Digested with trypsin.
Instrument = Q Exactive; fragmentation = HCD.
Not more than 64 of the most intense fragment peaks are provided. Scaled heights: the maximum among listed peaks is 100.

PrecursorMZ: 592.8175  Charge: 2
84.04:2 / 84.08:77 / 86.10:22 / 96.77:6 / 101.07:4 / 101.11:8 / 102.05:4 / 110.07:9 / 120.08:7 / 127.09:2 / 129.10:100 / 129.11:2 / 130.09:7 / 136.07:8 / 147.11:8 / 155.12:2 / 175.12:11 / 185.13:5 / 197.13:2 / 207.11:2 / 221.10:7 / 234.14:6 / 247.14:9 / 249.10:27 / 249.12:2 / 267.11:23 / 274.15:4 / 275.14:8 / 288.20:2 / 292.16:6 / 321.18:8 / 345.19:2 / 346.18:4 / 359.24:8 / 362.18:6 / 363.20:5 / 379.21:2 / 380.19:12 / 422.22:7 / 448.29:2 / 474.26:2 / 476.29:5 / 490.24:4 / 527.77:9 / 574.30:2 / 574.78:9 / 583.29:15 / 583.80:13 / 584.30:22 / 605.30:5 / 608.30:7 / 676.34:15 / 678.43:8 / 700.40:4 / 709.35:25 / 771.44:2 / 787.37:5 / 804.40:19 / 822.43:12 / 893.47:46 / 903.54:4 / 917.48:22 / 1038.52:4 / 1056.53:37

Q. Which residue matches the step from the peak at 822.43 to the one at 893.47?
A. Subtraction gives 71.04, which matches the residue mass of alanine (A) (71.04).

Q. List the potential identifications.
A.
1) KYAITWTSSK - almost certain

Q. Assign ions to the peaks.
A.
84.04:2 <n/a> / 84.08:77 <immonium K-NH3> / 86.10:22 <immonium L/I> / 96.77:6 <n/a> / 101.07:4 <n/a> / 101.11:8 <a1> / 102.05:4 <n/a> / 110.07:9 <n/a> / 120.08:7 <n/a> / 127.09:2 <n/a> / 129.10:100 <y1-H2O> / 129.11:2 <n/a> / 130.09:7 <y1-NH3> / 136.07:8 <immonium Y> / 147.11:8 <y1> / 155.12:2 <n/a> / 175.12:11 <n/a> / 185.13:5 <n/a> / 197.13:2 <n/a> / 207.11:2 <n/a> / 221.10:7 <n/a> / 234.14:6 <y2> / 247.14:9 <n/a> / 249.10:27 <n/a> / 249.12:2 <n/a> / 267.11:23 <n/a> / 274.15:4 <b2-H2O> / 275.14:8 <b2-NH3> / 288.20:2 <n/a> / 292.16:6 <b2> / 321.18:8 <y3> / 345.19:2 <b3-H2O> / 346.18:4 <b3-NH3> / 359.24:8 <n/a> / 362.18:6 <n/a> / 363.20:5 <b3> / 379.21:2 <n/a> / 380.19:12 <n/a> / 422.22:7 <y4> / 448.29:2 <a4> / 474.26:2 <n/a> / 476.29:5 <b4> / 490.24:4 <n/a> / 527.77:9 <n/a> / 574.30:2 <n/a> / 574.78:9 <n/a> / 583.29:15 <n/a> / 583.80:13 <precursor-H2O^2> / 584.30:22 <precursor-NH3^2> / 605.30:5 <n/a> / 608.30:7 <y5> / 676.34:15 <n/a> / 678.43:8 <n/a> / 700.40:4 <n/a> / 709.35:25 <y6> / 771.44:2 <n/a> / 787.37:5 <n/a> / 804.40:19 <n/a> / 822.43:12 <y7> / 893.47:46 <y8> / 903.54:4 <n/a> / 917.48:22 <n/a> / 1038.52:4 <b9> / 1056.53:37 <y9>

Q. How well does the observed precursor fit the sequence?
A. Since the calculated m/z is 592.8191, the error works out to -2.8 ppm.